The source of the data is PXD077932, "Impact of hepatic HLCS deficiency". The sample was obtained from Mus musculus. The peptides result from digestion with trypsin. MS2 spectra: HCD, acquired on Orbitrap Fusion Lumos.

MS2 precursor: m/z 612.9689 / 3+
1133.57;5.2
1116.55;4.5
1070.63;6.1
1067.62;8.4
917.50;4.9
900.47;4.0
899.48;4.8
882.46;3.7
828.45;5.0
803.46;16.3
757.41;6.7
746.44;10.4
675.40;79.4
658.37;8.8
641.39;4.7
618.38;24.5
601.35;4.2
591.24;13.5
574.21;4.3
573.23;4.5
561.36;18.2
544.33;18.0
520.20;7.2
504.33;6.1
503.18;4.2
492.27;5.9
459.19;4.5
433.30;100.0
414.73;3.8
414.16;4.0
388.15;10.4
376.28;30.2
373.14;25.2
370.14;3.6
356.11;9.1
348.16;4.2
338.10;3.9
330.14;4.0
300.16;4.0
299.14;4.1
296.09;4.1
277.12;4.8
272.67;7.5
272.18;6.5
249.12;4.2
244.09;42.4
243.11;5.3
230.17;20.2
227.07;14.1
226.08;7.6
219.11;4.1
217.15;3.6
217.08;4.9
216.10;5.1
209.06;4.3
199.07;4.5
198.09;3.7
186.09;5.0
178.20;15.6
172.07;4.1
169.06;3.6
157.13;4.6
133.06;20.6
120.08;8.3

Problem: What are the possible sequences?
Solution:
1) DQEFAIDTNGAGGQGK[+229.1629] [firm, 99%]

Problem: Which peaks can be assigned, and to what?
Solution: 120.08 [immonium F] | 172.07 [internal NG] | 186.09 [internal GQ] | 199.07 [internal DT-H2O] | 216.10 [a2] | 217.08 [internal DT] | 217.15 [y2^2] | 219.11 [internal FA] | 226.08 [b2-H2O] | 227.07 [b2-NH3] | 230.17 [whole tag] | 243.11 [internal NGA] | 244.09 [b2] | 249.12 [internal EF-CO] | 272.67 [y3-NH3^2] | 277.12 [internal EF] | 300.16 [internal AID] | 330.14 [internal EFA-H2O] | 348.16 [internal EFA] | 356.11 [b3-NH3] | 373.14 [b3] | 376.28 [y1] | 388.15 [internal DTNG] | 433.30 [y2] | 503.18 [b4-NH3] | 520.20 [b4] | 544.33 [y3-NH3] | 561.36 [y3] | 573.23 [b5-H2O] | 574.21 [b5-NH3] | 591.24 [b5] | 601.35 [y4-NH3] | 618.38 [y4] | 658.37 [y5-NH3] | 675.40 [y5] | 746.44 [y6] | 803.46 [y7] | 900.47 [y8-NH3] | 917.50 [y8] | 1116.55 [y10-NH3] | 1133.57 [y10]

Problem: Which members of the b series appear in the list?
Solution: b2, b3, b4 and b5.